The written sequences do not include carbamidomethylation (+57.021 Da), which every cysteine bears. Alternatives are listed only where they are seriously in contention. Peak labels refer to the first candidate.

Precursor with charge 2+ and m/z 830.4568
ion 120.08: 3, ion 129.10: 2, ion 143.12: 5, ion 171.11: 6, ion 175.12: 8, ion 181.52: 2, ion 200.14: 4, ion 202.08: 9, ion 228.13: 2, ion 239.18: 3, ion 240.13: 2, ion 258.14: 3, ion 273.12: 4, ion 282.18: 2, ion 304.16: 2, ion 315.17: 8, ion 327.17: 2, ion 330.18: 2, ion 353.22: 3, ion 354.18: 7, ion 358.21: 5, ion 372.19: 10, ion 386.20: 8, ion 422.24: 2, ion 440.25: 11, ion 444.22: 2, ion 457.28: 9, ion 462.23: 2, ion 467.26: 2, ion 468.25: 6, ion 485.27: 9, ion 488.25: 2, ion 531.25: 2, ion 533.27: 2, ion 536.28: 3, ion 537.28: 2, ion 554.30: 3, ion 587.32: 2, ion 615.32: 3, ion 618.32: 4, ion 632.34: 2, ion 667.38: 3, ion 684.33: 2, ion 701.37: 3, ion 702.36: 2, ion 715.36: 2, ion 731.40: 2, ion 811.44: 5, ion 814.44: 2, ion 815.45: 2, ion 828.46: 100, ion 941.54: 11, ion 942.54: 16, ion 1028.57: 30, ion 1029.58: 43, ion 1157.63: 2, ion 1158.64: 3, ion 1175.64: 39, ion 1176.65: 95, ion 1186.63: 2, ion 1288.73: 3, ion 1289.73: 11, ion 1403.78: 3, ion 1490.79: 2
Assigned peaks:
* 175.12 = y1 +R
* 304.16 = y2 +E
* 618.32 = y5 +TNV
* 731.40 = y6 +L
* 828.46 = y7 +P
* 941.54 = y8 +I
* 1028.57 = y9 +S
* 1175.64 = y10 +F
* 1288.73 = y11 +I
* 171.11 = b2 +VA
* 258.14 = b3 +S
* 372.19 = b4 +N
* 485.27 = b5 +I
* 632.34 = b6 +F
* 386.20 = y3-NH3
* 811.44 = y7-NH3
* 1157.63 = y10-H2O
* 240.13 = b3-H2O
* 354.18 = b4-H2O
* 467.26 = b5-H2O
* 468.25 = b5-NH3
* 615.32 = b6-NH3
* 701.37 = b7-H2O
* 814.44 = b8-H2O
* 143.12 = a2
* 457.28 = a5
* 200.14 = internal NI-CO
* 202.08 = internal SN
* 228.13 = internal NI
* 273.12 = internal ASN
* 315.17 = internal SNI
* 462.23 = internal SNIF
* 120.08 = imm F
* 1158.64 = y10-H2O M+1
Proposed sequence: VASNIFSIPLTNVER
Match confidence: 99%
Molecular formula: C74H122N20O23; Monoisotopic mass: 1658.8992 Da; Mass error: -0.1 ppm; Share of listed intensity explained: 57%; Bond coverage: 11 of 14; Species: Pisum sativum; Measured neutral mass: 1658.899 Da

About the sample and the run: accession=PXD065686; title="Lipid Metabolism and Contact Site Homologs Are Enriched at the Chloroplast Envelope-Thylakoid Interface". Sample source (organism): Lathyrus oleraceus. Digested with trypsin. These spectra were measured on Orbitrap Eclipse.